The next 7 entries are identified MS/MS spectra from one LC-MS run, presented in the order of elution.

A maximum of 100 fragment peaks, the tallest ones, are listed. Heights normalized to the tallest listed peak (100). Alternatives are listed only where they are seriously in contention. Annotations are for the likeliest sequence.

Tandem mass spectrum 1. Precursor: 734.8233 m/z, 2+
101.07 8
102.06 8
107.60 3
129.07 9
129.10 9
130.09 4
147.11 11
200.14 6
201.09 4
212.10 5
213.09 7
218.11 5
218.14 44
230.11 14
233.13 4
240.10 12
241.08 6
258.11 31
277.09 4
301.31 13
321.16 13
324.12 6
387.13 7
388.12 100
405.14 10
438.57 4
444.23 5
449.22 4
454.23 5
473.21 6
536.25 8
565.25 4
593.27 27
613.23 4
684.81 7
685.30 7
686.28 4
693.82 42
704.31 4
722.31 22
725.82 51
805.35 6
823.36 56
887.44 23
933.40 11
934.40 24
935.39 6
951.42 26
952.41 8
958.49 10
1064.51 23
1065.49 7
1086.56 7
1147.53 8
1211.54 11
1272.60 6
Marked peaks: 388.12 (b3-NH3), 823.36 (y8), 725.82 (parent-H2O²⁺), 258.11 (b2), 593.27 (y6), 951.42 (y9), 934.40 (y9-NH3), 722.31 (y7), 230.11 (a2), 321.16 (y3), 240.10 (b2-H2O), 147.11 (y1), 933.40 (b8), 1211.54 (y11), 405.14 (b3), 129.10 (y1-H2O), 1147.53 (y11-CH4SO), 536.25 (y5), 101.07 (a1), 102.06 (imm. E), 387.13 (b3-H2O), 241.08 (b2-NH3), 805.35 (y8-H2O), 200.14 (y2-H2O), 454.23 (b4-CH4SO), 277.09 (internal EM(ox)), 130.09 (y1-NH3), 449.22 (y4)
Putative peptide: QEM(ox)LQTEGSQCAK (high, 99%)
Mods: oxidation on M3 | Molecular formula: C57H97N17O24S2 | Monoisotopic mass: 1467.6334 Da | Organism: Mus musculus | Neutral mass: 1467.632 Da

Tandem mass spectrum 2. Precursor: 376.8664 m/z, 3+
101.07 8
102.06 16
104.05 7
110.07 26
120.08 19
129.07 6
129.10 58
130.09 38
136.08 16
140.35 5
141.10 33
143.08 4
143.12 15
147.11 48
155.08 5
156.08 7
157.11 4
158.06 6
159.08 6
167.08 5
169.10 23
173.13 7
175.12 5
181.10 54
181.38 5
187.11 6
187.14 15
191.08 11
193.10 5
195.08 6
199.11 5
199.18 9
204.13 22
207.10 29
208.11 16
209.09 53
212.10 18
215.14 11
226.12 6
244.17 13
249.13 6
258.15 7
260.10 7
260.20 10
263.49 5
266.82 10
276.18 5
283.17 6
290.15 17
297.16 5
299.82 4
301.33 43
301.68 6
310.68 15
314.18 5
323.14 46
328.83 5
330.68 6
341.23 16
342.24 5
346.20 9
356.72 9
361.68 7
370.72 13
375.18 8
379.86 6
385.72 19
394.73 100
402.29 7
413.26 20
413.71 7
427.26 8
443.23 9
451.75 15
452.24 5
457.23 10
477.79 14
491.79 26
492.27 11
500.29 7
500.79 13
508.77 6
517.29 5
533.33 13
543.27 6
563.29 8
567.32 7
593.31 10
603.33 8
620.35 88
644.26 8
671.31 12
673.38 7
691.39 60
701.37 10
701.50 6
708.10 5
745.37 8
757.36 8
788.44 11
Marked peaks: 394.73 (y7²⁺), 620.35 (y5), 691.39 (y6), 129.10 (y1-H2O), 209.09 (b2-H2O), 147.11 (y1), 323.14 (b3-H2O), 130.09 (y1-NH3), 385.72 (y7-H2O²⁺), 102.06 (a1), 310.68 (y5²⁺), 451.75 (y8²⁺), 533.33 (y4), 788.44 (y7), 443.23 (y8-NH3²⁺), 346.20 (y6²⁺), 603.33 (y5-NH3), 375.18 (internal SMR), 104.05 (imm. M), 402.29 (y3), 673.38 (y6-H2O), 301.68 (y5-H2O²⁺), 543.27 (internal PASMR), 199.11 (a2)
Putative peptide: EPNPASMRVK (high, 99%)
Mods: none | Molecular formula: C47H81N15O15S | Monoisotopic mass: 1127.5757 Da | Organism: Mus musculus | Neutral mass: 1127.577 Da

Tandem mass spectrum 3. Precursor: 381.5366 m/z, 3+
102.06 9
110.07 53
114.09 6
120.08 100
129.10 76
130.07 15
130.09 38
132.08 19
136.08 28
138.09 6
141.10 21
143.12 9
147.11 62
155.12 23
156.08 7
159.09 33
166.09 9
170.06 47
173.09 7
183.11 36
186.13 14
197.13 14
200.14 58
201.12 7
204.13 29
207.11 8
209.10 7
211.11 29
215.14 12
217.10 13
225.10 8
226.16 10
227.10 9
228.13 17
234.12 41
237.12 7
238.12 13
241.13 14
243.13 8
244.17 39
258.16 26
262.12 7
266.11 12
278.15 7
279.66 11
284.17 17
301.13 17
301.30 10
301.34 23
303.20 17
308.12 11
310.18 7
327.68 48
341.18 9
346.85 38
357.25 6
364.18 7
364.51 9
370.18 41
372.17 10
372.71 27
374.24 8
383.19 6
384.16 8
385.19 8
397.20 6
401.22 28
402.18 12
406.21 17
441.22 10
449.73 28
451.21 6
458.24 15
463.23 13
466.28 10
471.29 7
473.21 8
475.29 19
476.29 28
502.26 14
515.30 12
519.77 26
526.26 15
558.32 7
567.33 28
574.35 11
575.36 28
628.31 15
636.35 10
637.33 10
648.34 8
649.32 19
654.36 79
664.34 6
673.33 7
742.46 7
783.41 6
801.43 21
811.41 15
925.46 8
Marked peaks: 120.08 (imm. F), 654.36 (y5), 129.10 (y1-H2O), 147.11 (y1), 200.14 (a2), 327.68 (y5²⁺), 130.09 (y1-NH3), 211.11 (b2-NH3), 136.08 (imm. Y), 401.22 (y6²⁺), 567.33 (y4), 449.73 (y7-NH3²⁺), 801.43 (y6), 228.13 (b2), 284.17 (y4²⁺), 458.24 (y7²⁺), 636.35 (y5-H2O), 466.28 (y3), 637.33 (y5-NH3), 310.18 (y2), 783.41 (y6-H2O)
Putative peptide: NLNFSTRYK (high, 99%)
Mods: none | Molecular formula: C51H79N15O15 | Monoisotopic mass: 1141.5880 Da | Organism: Mus musculus | Neutral mass: 1141.588 Da

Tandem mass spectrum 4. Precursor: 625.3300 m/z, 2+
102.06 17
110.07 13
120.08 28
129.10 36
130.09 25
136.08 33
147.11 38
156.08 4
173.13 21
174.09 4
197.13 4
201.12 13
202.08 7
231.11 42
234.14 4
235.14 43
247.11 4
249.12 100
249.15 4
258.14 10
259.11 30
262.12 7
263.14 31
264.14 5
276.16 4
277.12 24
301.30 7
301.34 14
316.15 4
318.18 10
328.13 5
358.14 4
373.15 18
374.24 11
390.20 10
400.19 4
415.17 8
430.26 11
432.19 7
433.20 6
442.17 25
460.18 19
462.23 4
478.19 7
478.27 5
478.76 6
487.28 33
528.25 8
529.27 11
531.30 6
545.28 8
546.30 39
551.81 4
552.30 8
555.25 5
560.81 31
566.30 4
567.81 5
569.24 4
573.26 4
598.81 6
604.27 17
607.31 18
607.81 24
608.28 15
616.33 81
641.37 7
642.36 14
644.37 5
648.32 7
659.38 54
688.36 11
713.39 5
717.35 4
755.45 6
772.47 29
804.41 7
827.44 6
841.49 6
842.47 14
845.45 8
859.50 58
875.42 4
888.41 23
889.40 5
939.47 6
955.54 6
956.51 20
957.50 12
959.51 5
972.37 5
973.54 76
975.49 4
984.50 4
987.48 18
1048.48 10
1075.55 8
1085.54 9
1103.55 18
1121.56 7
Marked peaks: 249.12 (a2), 616.33 (parent-H2O²⁺), 973.54 (y8), 859.50 (y7), 659.38 (y5), 546.30 (y4), 147.11 (y1), 129.10 (y1-H2O), 487.28 (y8²⁺), 560.81 (y9²⁺), 259.11 (b2-H2O), 772.47 (y6), 120.08 (imm. F), 130.09 (y1-NH3), 277.12 (b2), 173.13 (internal SL-CO), 460.18 (b4-H2O), 1103.55 (b9), 373.15 (b3-H2O), 102.06 (a1), 642.36 (y5-NH3), 842.47 (y7-NH3), 201.12 (internal SL), 430.26 (y7²⁺), 529.27 (y4-NH3), 258.14 (y2-H2O), 390.20 (y3), 1085.54 (b9-H2O), 552.30 (y9-NH3²⁺), 1075.55 (a9), 641.37 (y5-H2O), 202.08 (internal NS), 478.19 (b4), 262.12 (internal FN), 955.54 (y8-H2O), 478.76 (y8-NH3²⁺), 841.49 (y7-H2O), 755.45 (y6-NH3), 478.27 (y8-H2O²⁺), 400.19 (internal RNE), 573.26 (b5-H2O), 551.81 (y9-H2O²⁺), 174.09 (internal NS-CO), 276.16 (y2)
Putative peptide: EFNSLIRNEK (high, 99%)
Mods: none | Molecular formula: C54H88N16O18 | Monoisotopic mass: 1248.6463 Da | Organism: Mus musculus | Neutral mass: 1248.645 Da

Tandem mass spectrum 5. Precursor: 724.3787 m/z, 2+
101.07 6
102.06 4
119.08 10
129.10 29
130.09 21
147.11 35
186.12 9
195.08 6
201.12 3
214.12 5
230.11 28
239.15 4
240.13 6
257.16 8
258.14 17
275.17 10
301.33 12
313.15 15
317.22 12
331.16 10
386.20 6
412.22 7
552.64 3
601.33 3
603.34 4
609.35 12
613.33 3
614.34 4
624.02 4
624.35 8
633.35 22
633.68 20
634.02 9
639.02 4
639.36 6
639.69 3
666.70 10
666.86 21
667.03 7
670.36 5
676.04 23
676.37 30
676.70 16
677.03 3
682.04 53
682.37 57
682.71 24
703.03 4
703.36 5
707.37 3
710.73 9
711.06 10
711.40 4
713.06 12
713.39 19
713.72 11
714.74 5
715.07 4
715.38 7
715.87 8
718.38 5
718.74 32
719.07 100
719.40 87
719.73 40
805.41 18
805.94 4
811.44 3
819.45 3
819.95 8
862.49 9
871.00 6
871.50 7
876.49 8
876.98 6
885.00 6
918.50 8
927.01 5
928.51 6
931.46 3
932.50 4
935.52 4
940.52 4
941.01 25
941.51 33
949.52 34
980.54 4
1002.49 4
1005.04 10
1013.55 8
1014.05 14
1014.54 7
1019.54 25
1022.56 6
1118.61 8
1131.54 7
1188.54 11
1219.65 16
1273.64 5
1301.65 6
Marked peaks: 147.11 (y1), 129.10 (y1-H2O), 666.86 (y13²⁺), 130.09 (y1-NH3), 317.22 (y3), 609.35 (y12²⁺), 1188.54 (b12), 715.87 (parent-NH3²⁺), 1131.54 (b11), 715.38 (parent-H2O²⁺), 1301.65 (b13), 1273.64 (a13), 1002.49 (b10), 102.06 (imm. E), 931.46 (b9), 613.33 (b5)
Putative peptide: DDRLLSSGSAEGLK (fairly high, 90%)
Mods: none | Molecular formula: C59H102N18O24 | Monoisotopic mass: 1446.7314 Da | Organism: Mus musculus | Neutral mass: 1446.743 Da

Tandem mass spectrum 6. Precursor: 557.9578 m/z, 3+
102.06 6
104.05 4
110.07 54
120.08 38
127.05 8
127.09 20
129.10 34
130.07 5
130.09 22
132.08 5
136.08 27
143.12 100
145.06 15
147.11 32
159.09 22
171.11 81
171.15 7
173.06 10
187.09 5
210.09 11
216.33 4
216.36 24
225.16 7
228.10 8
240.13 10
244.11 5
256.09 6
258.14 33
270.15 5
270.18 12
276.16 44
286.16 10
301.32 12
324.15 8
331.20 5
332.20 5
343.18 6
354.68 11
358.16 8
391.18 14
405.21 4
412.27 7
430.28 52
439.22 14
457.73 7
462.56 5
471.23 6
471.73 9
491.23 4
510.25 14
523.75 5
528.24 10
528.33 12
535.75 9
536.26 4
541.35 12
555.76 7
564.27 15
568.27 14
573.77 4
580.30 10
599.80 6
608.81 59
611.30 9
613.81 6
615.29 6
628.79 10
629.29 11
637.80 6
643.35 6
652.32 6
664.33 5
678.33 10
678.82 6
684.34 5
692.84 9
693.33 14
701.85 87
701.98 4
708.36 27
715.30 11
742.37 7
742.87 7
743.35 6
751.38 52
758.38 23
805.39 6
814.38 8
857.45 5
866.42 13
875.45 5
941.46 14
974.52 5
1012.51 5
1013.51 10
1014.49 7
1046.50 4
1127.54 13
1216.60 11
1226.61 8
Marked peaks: 143.12 (a2), 701.85 (y11²⁺), 171.11 (b2), 608.81 (y10²⁺), 110.07 (imm. H), 751.38 (y12²⁺), 276.16 (y2), 120.08 (imm. F), 129.10 (y1-H2O), 258.14 (y2-H2O), 147.11 (y1), 159.09 (imm. W), 130.09 (y1-NH3), 693.33 (y11-NH3²⁺), 391.18 (y3), 270.18 (b3), 1216.60 (y10), 286.16 (internal VW), 528.24 (y4), 580.30 (y9²⁺), 692.84 (y11-H2O²⁺), 742.87 (y12-NH3²⁺), 742.37 (y12-H2O²⁺), 102.06 (imm. E), 343.18 (internal VWG), 599.80 (y10-H2O²⁺), 187.09 (y3-H2O²⁺), 523.75 (y8²⁺), 244.11 (internal WG), 1046.50 (y8)
Putative peptide: AVVWGLFRSQHDEK (high, 99%)
Mods: none | Molecular formula: C76H114N22O21 | Monoisotopic mass: 1670.8529 Da | Organism: Mus musculus | Neutral mass: 1670.852 Da
Looks chimeric with: DGTTDVTRTMHFGTPTAYEK (4+, m/z 557.76): 173.06 (b2), 439.22 (y3), 510.25 (y4), 611.30 (y5), 708.36 (y6), 866.42 (y8)

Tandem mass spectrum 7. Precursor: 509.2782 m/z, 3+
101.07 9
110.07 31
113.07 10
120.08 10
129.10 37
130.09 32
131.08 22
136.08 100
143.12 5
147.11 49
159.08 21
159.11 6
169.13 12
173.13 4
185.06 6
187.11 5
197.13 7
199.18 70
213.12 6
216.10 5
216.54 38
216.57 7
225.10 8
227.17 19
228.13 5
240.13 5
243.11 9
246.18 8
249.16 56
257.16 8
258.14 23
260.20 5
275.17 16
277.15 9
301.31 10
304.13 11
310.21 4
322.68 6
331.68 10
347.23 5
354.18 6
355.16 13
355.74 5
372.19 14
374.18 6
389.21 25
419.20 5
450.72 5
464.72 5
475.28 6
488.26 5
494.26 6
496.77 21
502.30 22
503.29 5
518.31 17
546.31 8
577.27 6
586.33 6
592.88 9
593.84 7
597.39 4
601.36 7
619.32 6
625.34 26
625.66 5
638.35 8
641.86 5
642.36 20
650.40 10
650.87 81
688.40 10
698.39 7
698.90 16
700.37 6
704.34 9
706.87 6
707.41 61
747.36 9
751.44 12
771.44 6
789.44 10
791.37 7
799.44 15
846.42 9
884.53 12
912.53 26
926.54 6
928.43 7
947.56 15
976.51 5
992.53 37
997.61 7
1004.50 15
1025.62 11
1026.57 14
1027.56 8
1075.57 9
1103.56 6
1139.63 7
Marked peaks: 136.08 (imm. Y), 249.16 (a2), 147.11 (y1), 992.53 (y9), 129.10 (y1-H2O), 130.09 (y1-NH3), 625.34 (y12²⁺), 258.14 (internal SAV), 496.77 (y9²⁺), 120.08 (imm. F), 277.15 (b2), 546.31 (y10²⁺), 246.18 (y2), 706.87 (y13²⁺), 159.11 (y3²⁺), 240.13 (internal SAV-H2O), 488.26 (y9-NH3²⁺)
Putative peptide: LYSAVPGRSFMAVK (high, 99%)
Mods: none | Molecular formula: C70H112N18O18S | Monoisotopic mass: 1524.8123 Da | Organism: Mus musculus | Neutral mass: 1524.813 Da
Looks chimeric with: GTFRDLGDSHPVLYQSLK (4+, m/z 509.02): 159.08 (b2), 260.20 (y2), 347.23 (y3), 475.28 (y4), 577.27 (b5), 638.35 (y5), 751.44 (y6), 947.56 (y8)

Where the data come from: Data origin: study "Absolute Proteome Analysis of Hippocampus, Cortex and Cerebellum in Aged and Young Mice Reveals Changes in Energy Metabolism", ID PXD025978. The sample was obtained from Mus musculus. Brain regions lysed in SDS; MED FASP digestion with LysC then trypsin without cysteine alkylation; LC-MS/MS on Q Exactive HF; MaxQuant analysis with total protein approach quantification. Proteolysis: trypsin. The measurements used Q Exactive HF as the mass spectrometer and HCD for fragmentation.